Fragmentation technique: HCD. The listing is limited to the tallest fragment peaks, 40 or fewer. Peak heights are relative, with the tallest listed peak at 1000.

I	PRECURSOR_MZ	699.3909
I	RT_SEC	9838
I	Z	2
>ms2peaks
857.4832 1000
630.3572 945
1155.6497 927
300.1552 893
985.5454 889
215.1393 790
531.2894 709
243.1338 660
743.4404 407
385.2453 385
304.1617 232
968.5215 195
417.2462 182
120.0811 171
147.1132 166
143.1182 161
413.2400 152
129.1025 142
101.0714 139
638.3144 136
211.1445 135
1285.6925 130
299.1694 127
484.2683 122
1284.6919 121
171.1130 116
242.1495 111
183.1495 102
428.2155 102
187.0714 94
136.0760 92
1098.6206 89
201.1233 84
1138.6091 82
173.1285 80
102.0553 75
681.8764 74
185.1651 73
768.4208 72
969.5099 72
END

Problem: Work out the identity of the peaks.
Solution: 304.16 = y2 | 417.25 = y3 | 531.29 = y4 | 630.36 = y5 | 743.44 = y6 | 857.48 = y7 | 985.55 = y8 | 1098.62 = y9 | 1155.65 = y10 | 1284.69 = y11 | 243.13 = b2 | 300.16 = b3 | 413.24 = b4 | 768.42 = b7 | 968.52 = y8-NH3 | 484.27 = y8-H2O^2 | 638.31 = b6-NH3 | 215.14 = a2 | 385.25 = a4 | 143.12 = internal-GL-CO | 171.11 = internal-GL | 187.07 = internal-EG | 242.15 = internal-LQ | 299.17 = internal-GLQ | 428.22 = internal-EGLQ | 101.07 = imm Q | 102.06 = imm E | 1285.69 = y11 isotope

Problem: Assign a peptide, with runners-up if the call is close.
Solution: IEGLQNLVNLRE
Est. probability: 99%

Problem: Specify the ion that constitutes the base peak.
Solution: Identity of m/z 857.4832: y7 - the last 7 residues (NLVNLRE), charge 1+.

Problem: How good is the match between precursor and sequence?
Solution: The mass error is -0.1 ppm, as the calculated m/z is 699.3910.